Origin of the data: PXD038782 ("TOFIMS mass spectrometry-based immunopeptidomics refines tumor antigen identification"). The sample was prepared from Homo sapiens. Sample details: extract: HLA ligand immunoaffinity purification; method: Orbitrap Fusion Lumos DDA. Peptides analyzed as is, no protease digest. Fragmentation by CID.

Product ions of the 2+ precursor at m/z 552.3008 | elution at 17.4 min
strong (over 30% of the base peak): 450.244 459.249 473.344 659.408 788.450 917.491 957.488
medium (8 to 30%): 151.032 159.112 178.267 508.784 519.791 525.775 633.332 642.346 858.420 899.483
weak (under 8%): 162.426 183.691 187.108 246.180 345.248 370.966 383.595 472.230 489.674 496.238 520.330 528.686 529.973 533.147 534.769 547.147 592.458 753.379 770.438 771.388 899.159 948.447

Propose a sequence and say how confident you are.
SVEEGEKVVK
Reliability: 99%

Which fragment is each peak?
159.112  a2
187.108  b2
246.180  y2
345.248  y3
450.244  y8-H2O²⁺
459.249  y8²⁺
473.344  y4
508.784  y9²⁺
659.408  y6
770.438  y7-H2O
788.450  y7
858.420  b8
899.483  y8-H2O
917.491  y8
957.488  b9

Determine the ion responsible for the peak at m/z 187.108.
m/z: 187.108 | Ion: b2 | Description: the first 2 residues (SV), charge 1+

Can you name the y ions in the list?
y2, y3, y4, y6, y7, y8 and y9.